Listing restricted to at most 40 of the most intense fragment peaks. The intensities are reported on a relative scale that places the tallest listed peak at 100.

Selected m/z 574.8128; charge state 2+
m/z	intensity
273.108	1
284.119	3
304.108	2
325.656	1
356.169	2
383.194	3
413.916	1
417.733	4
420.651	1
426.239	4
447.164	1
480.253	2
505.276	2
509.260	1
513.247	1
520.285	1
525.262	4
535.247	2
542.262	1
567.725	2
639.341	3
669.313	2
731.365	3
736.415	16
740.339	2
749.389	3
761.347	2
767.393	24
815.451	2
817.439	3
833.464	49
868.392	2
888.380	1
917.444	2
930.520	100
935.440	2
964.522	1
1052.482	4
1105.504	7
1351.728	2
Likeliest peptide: AFPPPNVPGPR (low)
Measured neutral mass: 1147.611 Da
Fragment matches:
930.520	y9
833.464	y8
736.415	y7
426.239	y4
505.276	internal PPPNV

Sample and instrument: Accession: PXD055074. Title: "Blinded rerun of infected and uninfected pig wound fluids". The biological source of the sample is Sus scrofa domesticus. Conditions of this sample: material: wound fluid from dressing; time: 24 hours post infection (day 1); extract: endogenous peptides (30 kDa filtrate). Cleavage enzyme: trypsin. Analysis was carried out on timsTOF HT.